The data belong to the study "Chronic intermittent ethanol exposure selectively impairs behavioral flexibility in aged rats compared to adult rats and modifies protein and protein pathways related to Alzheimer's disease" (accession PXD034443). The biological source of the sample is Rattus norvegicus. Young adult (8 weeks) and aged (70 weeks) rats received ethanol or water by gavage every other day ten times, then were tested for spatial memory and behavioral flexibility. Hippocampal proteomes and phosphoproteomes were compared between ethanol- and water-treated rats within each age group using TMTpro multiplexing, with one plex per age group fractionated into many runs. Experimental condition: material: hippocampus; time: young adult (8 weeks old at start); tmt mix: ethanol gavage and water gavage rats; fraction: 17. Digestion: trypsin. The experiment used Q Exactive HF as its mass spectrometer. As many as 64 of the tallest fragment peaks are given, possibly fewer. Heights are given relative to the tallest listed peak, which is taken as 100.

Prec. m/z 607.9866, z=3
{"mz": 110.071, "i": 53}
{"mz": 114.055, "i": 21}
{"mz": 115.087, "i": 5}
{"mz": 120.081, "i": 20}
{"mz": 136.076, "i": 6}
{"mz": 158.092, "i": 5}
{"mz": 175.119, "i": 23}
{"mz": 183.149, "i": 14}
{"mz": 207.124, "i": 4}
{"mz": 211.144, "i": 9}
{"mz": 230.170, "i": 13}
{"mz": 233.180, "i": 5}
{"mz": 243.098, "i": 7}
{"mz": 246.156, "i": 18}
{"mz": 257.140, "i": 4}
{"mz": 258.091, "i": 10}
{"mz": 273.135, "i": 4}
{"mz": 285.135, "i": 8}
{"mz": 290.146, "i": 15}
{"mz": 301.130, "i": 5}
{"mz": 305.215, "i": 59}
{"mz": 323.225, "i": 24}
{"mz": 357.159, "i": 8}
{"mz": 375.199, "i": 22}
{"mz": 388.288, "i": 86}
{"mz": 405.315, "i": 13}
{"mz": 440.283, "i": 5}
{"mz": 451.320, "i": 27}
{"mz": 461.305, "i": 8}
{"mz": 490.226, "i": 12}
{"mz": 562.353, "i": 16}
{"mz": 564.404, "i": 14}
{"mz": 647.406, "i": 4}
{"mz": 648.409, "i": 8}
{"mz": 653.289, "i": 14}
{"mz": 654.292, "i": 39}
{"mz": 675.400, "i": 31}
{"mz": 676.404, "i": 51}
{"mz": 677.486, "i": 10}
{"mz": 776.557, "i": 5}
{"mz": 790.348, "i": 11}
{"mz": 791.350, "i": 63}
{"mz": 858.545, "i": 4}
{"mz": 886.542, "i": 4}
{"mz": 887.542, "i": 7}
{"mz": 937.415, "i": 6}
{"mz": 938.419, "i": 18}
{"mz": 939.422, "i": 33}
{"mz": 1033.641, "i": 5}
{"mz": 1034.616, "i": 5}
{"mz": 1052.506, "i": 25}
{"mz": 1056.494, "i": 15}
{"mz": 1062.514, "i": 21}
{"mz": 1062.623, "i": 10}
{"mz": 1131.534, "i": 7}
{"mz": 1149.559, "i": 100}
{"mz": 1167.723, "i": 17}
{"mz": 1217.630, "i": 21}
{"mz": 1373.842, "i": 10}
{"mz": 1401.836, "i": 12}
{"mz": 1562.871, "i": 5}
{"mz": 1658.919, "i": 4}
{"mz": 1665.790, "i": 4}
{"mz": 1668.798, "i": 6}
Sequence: [+42.0106]-AEK[+304.2071]PLFHYDEAR
Estimated confidence: high
Molecular formula: C77[13C]7H125N19[15N]2O24 | Theoretical neutral mass: 1820.9382 Da | Bonds covered: 10 of 11 | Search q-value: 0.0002 | Residues whose order the peaks leave open: P4-L5
Annotated peaks:
175.12 y(1)
246.16 y(2)
375.20 y(3)
490.23 y(4)
653.29 y(5)
790.35 y(6)
937.42 y(7)
114.06 b(1)
243.10 b(2)
675.40 b(3)
158.09 y(1)-17
647.41 a(3)
110.07 imm(H)
120.08 imm(F)
136.08 imm(Y)
305.22 whole tag